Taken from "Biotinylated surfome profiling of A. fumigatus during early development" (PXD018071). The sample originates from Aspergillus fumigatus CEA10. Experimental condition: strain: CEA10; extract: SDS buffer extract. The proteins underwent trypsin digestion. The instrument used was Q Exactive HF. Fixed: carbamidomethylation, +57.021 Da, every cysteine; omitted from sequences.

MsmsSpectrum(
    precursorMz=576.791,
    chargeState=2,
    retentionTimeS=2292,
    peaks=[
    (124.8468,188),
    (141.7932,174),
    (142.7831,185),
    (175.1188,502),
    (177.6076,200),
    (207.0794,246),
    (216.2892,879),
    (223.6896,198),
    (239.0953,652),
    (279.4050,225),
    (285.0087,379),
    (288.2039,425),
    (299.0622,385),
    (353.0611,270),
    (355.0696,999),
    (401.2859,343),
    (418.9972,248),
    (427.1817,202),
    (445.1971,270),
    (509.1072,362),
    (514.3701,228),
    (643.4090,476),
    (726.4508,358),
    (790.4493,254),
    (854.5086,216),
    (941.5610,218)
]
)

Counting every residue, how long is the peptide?
Length: 9 residues.

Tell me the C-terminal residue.
That is arginine (R).

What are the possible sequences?
M(ox)SQM(ox)ELILR
Posterior probability: 99%
Could also be: none

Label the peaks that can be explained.
175.1188 [y1], 288.2039 [y2], 401.2859 [y3], 514.3701 [y4], 643.4090 [y5], 790.4493 [y6], 726.4508 [y6-CH4SO], 854.5086 [y7-CH4SO], 207.0794 [a2]